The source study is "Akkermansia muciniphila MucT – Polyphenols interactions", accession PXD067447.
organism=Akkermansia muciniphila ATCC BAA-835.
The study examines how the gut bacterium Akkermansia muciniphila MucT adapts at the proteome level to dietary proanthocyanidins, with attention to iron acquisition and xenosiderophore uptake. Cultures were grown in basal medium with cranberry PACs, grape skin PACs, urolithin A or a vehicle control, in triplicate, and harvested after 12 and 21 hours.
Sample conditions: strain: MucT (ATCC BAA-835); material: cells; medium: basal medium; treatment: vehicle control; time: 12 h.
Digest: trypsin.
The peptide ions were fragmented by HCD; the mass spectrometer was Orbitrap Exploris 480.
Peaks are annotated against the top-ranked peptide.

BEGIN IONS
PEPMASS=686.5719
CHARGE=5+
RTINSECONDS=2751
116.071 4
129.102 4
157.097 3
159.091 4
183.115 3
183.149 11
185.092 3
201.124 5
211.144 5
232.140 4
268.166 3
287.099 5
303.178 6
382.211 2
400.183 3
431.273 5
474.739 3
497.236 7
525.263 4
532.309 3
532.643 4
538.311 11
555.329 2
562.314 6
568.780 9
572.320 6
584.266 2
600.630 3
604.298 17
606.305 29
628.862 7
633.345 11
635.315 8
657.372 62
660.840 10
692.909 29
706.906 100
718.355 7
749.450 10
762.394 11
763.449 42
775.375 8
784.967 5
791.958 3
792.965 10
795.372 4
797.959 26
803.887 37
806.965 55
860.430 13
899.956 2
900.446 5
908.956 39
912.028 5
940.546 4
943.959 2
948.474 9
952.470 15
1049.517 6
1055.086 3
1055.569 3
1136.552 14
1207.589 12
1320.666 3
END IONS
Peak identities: internal GV-CO (129.102); internal GV (157.097); imm W (159.091); internal IS-H2O (183.115); internal PL-CO (183.149); internal SP (185.092); internal IS (201.124); internal PL (211.144); y2 (232.140); internal PLG (268.166); internal GND (287.099); y3 (303.178); internal PLGN (382.211); internal LGND (400.183); y4 (431.273); y8(2+) (474.739); internal PLGND (497.236); y9(2+) (525.263); b15(3+) (538.311); y5 (562.314); y10(2+) (568.780); b10(2+) (572.320); y11(2+) (604.298); y17(3+) (606.305); b11(2+) (628.862); y6 (633.345); y18(3+) (635.315); b12(2+) (657.372); y12(2+) (660.840); b13(2+) (706.906); y13(2+) (718.355); y7 (762.394); b14(2+) (763.449); y14(2+) (775.375); y15-NH3(2+) (795.372); b15-H2O(2+) (797.959); y15(2+) (803.887); b15(2+) (806.965); y16(2+) (860.430); y17-H2O(2+) (899.956); y17-NH3(2+) (900.446); y17(2+) (908.956); b17(2+) (912.028); b18(2+) (940.546); y18-NH3(2+) (943.959); y8 (948.474); y18(2+) (952.470); y9 (1049.517); b20(2+) (1055.086); y10 (1136.552); y11 (1207.589); y12 (1320.666)
Peptide call: MTDRRIVITGIGVISPLGNDLASTWEAMKAGR [0.99]
PTMs: none
Formula: C148H250N44O45S2
Cleavages seen: 21 of 31
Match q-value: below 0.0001
From protein: 3-oxoacyl-[acyl-carrier-protein] synthase 2 (Amuc_1327, B2UKM8)
Position in protein: 1-32
Species: Akkermansia muciniphila
Observed mass: 3427.823 Da
Order not fixed by the main ion series: M1-G10, G31-R32